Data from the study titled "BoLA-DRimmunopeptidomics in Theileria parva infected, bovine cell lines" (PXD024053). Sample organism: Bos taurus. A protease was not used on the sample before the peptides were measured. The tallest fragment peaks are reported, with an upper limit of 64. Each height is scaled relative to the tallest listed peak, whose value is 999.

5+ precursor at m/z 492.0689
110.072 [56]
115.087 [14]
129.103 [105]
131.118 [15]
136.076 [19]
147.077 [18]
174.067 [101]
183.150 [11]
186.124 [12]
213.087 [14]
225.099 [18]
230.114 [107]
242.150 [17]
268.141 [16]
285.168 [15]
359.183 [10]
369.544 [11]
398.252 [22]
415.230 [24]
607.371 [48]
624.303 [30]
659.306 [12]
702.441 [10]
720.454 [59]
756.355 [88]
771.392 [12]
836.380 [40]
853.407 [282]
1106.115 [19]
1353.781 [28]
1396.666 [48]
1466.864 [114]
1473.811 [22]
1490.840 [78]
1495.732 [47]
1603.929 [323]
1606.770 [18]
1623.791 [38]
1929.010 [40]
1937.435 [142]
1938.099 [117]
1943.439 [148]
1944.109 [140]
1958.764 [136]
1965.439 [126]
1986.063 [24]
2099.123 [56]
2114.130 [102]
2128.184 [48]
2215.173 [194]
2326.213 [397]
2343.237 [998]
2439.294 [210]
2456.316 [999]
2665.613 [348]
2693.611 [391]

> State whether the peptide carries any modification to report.
No, none.

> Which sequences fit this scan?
{"IQRPPKIQVYSRHPPEDGKPN": "very strong"}

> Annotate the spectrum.
2456.316 is parent | 2343.237 is y20 | 2326.213 is y20-17 | 1603.929 is b13 | 853.407 is y8 | 2215.173 is y19 | 1466.864 is b12 | 230.114 is y2 | 756.355 is y7 | 720.454 is b6 | 2099.123 is b18 | 110.072 is immonium H | 1396.666 is y12 | 1495.732 is y13 | 836.380 is y8-17 | 1623.791 is y14 | 624.303 is int. PPEDGK | 415.230 is y4 | 398.252 is b3 | 136.076 is immonium Y | 1606.770 is y14-17 | 242.150 is b2 | 285.168 is int. QR | 213.087 is y2-17 | 659.306 is y6 | 186.124 is int. GK | 702.441 is b6-18